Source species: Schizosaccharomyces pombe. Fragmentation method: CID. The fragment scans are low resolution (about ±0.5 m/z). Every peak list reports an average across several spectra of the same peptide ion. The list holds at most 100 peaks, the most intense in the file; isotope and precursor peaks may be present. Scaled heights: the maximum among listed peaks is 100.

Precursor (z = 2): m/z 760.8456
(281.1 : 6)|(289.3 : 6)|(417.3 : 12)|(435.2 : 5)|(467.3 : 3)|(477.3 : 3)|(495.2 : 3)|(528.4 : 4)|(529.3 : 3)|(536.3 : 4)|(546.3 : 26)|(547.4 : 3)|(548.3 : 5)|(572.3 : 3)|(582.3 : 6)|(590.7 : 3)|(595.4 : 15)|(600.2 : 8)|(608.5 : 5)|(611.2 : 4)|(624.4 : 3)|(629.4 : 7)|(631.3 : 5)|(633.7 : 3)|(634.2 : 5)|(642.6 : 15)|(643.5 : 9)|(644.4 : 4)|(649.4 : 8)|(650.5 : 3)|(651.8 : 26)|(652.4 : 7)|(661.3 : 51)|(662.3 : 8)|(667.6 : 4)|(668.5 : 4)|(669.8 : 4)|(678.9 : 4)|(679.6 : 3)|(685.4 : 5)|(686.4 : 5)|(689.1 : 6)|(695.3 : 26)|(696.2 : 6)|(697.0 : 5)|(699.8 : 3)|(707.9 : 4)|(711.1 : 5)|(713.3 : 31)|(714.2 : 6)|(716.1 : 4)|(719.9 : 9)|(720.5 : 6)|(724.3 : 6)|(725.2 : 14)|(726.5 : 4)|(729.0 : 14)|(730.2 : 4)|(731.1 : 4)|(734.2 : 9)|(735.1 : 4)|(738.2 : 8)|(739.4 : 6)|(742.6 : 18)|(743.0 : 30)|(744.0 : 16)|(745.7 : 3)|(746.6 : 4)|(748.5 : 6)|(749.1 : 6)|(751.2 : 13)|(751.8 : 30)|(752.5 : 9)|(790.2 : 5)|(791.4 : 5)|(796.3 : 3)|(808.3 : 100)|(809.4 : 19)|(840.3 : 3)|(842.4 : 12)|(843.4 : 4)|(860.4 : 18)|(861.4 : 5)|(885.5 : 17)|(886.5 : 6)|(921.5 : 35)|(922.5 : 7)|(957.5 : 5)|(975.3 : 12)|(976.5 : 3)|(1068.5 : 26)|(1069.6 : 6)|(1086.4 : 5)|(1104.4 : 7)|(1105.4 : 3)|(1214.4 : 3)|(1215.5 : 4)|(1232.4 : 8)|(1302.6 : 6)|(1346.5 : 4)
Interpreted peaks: 289.3 is y2+ | 417.3 is y3+ | 546.3 is y4+ | 661.3 is y5+ | 808.3 is y6+ | 921.5 is y7+ | 1068.5 is y8+ | 1302.6 is y10+ | 651.8 is y10++ | 725.2 is y11++ | 600.2 is b5+ | 713.3 is b6+ | 860.4 is b7+ | 975.3 is b8+ | 1104.4 is b9+ | 1232.4 is b10+ | 1346.5 is b11+ | 791.4 is y6-NH3+ | 435.2 is b4-H2O+ | 582.3 is b5-H2O+ | 695.3 is b6-H2O+ | 842.4 is b7-H2O+ | 957.5 is b8-H2O+ | 1086.4 is b9-H2O+ | 572.3 is a5+ | 751.8 is precursor-H2O++ | 547.4 is y4+ iso1 | 662.3 is y5+ iso1 | 696.2 is b6-H2O+ iso1 | 714.2 is b6+ iso1 | 809.4 is y6+ iso1 | 843.4 is b7-H2O+ iso1 | 861.4 is b7+ iso1 | 922.5 is y7+ iso1 | 1069.6 is y8+ iso1 | 1105.4 is b9+ iso1
Possible sequences: {"AFSM(+15.99)FIFDEQNR": "high, 99%"}
Calculated mass: 1519.6766 Da; Explained intensity: 58%; Cleavages seen: 10 of 11; Protein: Isopentenyl-diphosphate delta-isomerase (idi1, Q10132); Residues whose order the peaks leave open: S3-M4